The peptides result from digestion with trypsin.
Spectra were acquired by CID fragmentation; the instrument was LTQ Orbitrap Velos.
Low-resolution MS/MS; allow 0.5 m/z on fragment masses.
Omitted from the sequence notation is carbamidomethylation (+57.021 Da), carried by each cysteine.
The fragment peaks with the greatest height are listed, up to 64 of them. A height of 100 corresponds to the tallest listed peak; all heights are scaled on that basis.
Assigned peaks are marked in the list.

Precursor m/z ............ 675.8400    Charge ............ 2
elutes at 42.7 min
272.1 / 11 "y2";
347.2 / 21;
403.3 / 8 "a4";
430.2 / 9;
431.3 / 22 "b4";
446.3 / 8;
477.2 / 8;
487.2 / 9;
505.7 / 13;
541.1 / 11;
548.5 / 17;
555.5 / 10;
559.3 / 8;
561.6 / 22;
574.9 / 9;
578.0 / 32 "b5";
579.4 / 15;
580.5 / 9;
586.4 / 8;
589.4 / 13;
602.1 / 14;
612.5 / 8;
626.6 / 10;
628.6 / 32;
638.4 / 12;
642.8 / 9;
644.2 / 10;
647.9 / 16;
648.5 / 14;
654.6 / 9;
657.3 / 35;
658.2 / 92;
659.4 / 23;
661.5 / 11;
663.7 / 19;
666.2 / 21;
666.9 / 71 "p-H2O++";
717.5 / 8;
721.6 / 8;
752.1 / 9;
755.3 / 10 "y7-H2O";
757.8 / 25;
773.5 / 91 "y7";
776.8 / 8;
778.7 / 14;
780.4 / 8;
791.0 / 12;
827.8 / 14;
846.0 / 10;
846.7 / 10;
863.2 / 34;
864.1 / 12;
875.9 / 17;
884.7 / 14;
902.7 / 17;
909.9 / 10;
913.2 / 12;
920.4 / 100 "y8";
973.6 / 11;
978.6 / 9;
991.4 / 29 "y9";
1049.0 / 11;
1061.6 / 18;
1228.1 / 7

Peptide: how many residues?
The peptide has 12 residues.

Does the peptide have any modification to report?
The answer is no.

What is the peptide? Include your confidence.
DLMAFTPTTTPR (confident)

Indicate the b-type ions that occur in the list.
b4 and b5.

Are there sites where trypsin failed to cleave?
None present.

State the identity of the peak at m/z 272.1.
mz=272.1; ion=y2; description=the last 2 residues (PR), charge 1+